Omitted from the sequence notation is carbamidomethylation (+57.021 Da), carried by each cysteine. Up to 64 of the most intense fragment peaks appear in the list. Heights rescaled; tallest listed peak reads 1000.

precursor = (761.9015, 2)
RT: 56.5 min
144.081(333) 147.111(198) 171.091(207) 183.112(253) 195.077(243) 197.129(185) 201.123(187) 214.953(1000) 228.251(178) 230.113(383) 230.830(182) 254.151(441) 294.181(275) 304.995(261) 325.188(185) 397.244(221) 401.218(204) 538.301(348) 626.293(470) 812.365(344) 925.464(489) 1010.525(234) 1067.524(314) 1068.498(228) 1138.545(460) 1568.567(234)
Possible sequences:
1. LSAIAAALADAEHNR - 90%
Modifications: none
Error: -1.0 ppm
Share of listed intensity explained: 37%
Cleavages seen: 6 of 14
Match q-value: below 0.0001
Stretches of unproven order: L1-S2, A3-I4, A9-D10, A11-R15
Marked peaks:
m/z 183.112: b2-H2O
m/z 201.123: b2
m/z 254.151: b3-H2O
m/z 626.293: y5
m/z 812.365: y7
m/z 925.464: y8
m/z 1067.524: y10
m/z 1138.545: y11

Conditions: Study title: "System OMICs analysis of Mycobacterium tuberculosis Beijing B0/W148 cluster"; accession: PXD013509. Material from Mycobacterium tuberculosis was analysed. Cells grown statically in Middlebrook 7H9 with OADC, bead-beating lysis, SDS/DTT, 1D SDS-PAGE, in-gel trypsin digestion (fractionated or total load), C18 cleanup; nano-LC C18 with Q Exactive HF, data-dependent top-25 HCD. The protease here was trypsin.